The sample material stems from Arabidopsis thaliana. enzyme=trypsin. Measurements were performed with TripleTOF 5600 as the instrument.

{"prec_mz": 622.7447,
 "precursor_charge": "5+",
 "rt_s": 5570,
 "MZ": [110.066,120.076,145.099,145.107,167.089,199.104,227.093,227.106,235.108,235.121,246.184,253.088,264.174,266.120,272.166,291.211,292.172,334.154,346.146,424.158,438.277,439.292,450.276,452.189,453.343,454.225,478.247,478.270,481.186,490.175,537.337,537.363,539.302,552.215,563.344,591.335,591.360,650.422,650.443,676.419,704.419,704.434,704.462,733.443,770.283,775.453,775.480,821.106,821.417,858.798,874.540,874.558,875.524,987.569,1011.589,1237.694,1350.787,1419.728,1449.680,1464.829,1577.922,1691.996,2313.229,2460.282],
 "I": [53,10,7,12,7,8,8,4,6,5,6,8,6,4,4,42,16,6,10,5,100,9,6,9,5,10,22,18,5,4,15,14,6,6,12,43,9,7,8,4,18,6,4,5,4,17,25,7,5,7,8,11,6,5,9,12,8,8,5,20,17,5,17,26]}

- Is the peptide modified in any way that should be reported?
  Yes, the peptide is modified: an iTRAQ 4-plex tag on the N-terminus, oxidation on M21 and an iTRAQ 4-plex tag on K25.

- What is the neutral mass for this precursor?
  3108.687 Da = 5 × (m/z − 1.00728).

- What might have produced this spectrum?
  [iTRAQ4plex]-FWILAVHPEINLLAAGHDNGM[Oxidation]IVFK[iTRAQ4plex]
Estimated probability: 99%
Alternative assignments: nothing close

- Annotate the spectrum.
  227.106 int(PE), 235.121 int(HP), 291.211 y1+, 292.172 b1+, 424.158 int(GHDN), 438.277 y2+, 563.344 a3+, 591.335 b3+, 650.443 y4+, 704.419 b4+, 775.453 b5+, 874.540 b6+, 1011.589 b7+, 1237.694 b9+, 1350.787 b10+, 1419.728 y12+, 1464.829 b11+, 1577.922 b12+, 2313.229 b20+, 2460.282 b21+

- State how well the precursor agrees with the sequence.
  The error is +1.4 ppm relative to the theoretical m/z of 622.7438.

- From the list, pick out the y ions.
  y1, y2, y4 and y12.

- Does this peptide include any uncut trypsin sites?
  Missed cleavages: none.

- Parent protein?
  Coatomer subunit alpha-2 (At2g21390, Q9SJT9), residues 293 to 317; it is shared, with other genes numbering 1.